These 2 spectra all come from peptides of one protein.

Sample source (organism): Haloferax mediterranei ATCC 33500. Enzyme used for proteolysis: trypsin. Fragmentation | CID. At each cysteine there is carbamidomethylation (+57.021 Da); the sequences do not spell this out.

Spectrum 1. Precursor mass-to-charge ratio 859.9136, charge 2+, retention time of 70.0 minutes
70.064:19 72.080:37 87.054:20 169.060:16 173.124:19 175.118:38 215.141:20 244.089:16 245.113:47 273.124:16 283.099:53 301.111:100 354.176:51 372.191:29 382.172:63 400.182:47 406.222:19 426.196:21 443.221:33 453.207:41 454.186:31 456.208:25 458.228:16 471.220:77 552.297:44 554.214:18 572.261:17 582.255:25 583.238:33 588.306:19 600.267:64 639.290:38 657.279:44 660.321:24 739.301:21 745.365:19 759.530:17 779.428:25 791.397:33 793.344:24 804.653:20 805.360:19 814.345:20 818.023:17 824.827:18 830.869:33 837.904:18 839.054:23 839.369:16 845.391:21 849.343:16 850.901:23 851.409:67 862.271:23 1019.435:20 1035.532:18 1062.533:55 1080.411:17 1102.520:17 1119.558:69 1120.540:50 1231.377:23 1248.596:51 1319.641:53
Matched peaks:
y1 +R: 175.118
y4 +FMV: 552.297
y6 +NI: 779.428
y9 +PGE: 1062.533
y10 +G: 1119.558
y11 +E: 1248.596
y12 +A: 1319.641
y12++: 660.321
b3 +EGN: 301.111
b4 +V: 400.182
b5 +A: 471.220
b6 +E: 600.267
b7 +G: 657.279
y10-NH3: 1102.520
b2-H2O: 169.060
b3-H2O: 283.099
b4-H2O: 382.172
b5-H2O: 453.207
b5-NH3: 454.186
b6-H2O: 582.255
b6-NH3: 583.238
b9-H2O: 793.344
a3: 273.124
a5: 443.221
a6: 572.261
precursor-H2O++: 850.901
precursor-NH3++: 851.409
imm. P: 70.064
imm. V: 72.080
imm. N: 87.054
Putative IDs:
- EGNVAEGPGENIFMVR, probability 99%

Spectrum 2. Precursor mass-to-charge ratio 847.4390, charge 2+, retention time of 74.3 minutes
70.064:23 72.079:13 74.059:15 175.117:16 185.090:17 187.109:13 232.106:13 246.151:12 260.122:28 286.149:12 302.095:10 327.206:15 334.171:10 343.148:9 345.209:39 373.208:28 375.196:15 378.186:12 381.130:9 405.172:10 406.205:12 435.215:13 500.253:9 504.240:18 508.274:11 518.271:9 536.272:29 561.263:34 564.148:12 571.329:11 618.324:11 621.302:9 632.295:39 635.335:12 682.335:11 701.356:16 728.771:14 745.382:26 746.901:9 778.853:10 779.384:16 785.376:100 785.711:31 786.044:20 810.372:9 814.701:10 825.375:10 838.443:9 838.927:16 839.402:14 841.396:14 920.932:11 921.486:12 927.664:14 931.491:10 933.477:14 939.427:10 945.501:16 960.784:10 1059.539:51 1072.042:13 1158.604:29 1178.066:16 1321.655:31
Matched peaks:
y1 +R: 175.117
y3 +EA: 375.196
y4 +E: 504.240
y5 +G: 561.263
y6 +A: 632.295
y7 +L: 745.382
y9 +SL: 945.501
y10 +N: 1059.539
y11 +V: 1158.604
y12 +Y: 1321.655
b3 +TTG: 260.122
b4 +L: 373.208
b5 +Y: 536.272
b6 +V: 635.335
b2-H2O: 185.090
b9-H2O: 931.491
a1: 74.059
a4: 345.209
a5: 508.274
precursor-H2O++: 838.443
precursor-NH3++: 838.927
imm. V: 72.079
Putative IDs:
- TTGLYVNSLLAGEEAR, probability 99%

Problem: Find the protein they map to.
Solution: Branched-chain-amino-acid aminotransferase (ilvE2, I3R1E3).

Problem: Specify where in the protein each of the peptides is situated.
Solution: TTGLYVNSLLAGEEAR (162-177), EGNVAEGPGENIFMVR (190-205).

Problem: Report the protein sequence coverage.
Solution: 10% of the sequence (32 out of 312 residues).